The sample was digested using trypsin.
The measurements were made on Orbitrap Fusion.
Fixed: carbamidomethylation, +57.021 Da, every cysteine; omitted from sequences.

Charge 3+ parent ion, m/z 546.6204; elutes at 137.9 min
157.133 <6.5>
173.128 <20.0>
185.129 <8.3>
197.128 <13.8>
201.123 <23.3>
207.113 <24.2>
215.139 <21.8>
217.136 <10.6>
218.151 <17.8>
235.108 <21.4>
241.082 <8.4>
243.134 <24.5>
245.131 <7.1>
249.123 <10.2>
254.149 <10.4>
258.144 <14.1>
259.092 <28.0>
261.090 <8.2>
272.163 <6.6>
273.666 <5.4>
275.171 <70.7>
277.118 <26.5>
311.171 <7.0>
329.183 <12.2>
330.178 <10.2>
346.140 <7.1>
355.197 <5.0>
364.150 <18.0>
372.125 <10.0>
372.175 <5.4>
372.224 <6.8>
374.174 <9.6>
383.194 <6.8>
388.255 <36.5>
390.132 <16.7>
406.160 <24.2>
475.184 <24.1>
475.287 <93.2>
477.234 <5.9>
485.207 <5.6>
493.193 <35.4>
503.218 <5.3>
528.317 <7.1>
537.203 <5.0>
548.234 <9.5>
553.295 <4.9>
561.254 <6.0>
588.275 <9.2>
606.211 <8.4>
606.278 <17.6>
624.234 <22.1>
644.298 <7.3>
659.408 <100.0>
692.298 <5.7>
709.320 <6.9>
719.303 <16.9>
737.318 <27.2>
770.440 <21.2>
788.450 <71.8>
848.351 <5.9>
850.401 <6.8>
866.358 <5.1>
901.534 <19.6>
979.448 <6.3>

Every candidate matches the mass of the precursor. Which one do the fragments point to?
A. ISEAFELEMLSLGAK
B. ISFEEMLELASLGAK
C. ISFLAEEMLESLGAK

B. How many b and y ions match? 5 for A, 14 for B and 5 for C.

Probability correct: 99%
Identified fragments:
y2: 218.151
y3: 275.171
y4: 388.255
y5: 475.287
y6²⁺: 273.666
y7: 659.408
y8: 788.450
y9: 901.534
b2: 201.123
b4: 477.234
b5: 606.278
b6: 737.318
b7: 850.401
b8: 979.448
y3-NH3: 258.144
y6-H2O: 528.317
y8-H2O: 770.440
b3-H2O: 330.178
b6-H2O: 719.303
a2: 173.128
a6: 709.320
int(LA-CO): 157.133
int(LA): 185.129
int(SF-CO): 207.113
int(LE-CO): 215.139
int(ML-CO): 217.136
int(SF): 235.108
int(EE-H2O): 241.082
int(LE): 243.134
int(ML): 245.131
int(FE-CO): 249.123
int(LAS-H2O): 254.149
int(EE): 259.092
int(EM): 261.090
int(LAS): 272.163
int(FE): 277.118
int(ASLG): 329.183
int(SFE-H2O): 346.140
int(SFE): 364.150
int(EEM-H2O): 372.125
int(EML): 374.174
int(EEM): 390.132
int(FEE): 406.160
int(SFEE): 493.193
int(EEML): 503.218
int(FEEM): 537.203